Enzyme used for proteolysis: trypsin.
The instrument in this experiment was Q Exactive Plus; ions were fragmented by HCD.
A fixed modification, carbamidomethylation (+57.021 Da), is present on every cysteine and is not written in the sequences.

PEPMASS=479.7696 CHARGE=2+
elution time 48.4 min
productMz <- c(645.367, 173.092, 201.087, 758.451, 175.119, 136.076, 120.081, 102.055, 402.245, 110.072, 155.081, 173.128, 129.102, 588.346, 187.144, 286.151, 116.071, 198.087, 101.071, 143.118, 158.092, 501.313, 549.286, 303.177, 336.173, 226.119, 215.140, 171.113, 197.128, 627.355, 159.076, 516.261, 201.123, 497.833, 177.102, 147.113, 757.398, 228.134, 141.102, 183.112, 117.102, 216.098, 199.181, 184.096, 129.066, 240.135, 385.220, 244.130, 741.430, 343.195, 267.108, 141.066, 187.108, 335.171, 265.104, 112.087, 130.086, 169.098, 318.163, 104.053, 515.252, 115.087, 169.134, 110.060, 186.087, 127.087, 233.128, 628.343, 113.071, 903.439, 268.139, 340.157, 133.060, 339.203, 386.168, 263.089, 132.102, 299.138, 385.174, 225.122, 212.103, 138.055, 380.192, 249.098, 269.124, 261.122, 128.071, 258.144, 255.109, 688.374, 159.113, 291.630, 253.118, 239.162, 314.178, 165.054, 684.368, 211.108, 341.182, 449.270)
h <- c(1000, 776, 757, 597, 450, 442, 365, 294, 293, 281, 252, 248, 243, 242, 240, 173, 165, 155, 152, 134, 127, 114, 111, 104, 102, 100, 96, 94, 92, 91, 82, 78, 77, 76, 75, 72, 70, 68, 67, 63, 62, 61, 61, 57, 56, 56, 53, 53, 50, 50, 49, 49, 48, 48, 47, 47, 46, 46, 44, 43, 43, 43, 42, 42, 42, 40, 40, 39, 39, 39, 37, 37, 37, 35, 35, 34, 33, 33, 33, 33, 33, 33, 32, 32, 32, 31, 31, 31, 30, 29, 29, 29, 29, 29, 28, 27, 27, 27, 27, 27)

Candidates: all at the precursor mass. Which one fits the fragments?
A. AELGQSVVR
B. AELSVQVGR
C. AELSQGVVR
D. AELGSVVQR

(D)
Ion matches (b and y): 5 for A, 5 for B, 4 for C and 8 for D.

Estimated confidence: 0.99
Peak annotations:
ion	m/z
y1	175.119
y2	303.177
y3	402.245
y4	501.313
y5	588.346
y6	645.367
y7	758.451
b2	201.087
y1-NH3	158.092
y2-NH3	286.151
y3-NH3	385.220
y6-H2O	627.355
y6-NH3	628.343
y7-NH3	741.430
a2	173.092
internal LG-CO	143.118
internal SV-CO	159.113
internal SV-H2O	169.098
internal LG	171.113
internal SV	187.108
internal GSV-H2O	226.119
internal VQ	228.134
internal LGS-H2O	240.135
internal GSV	244.130
internal LGS	258.144
internal GSVV	343.195
Imm-Q	101.071
Imm-E	102.055
Imm-R-NH3	112.087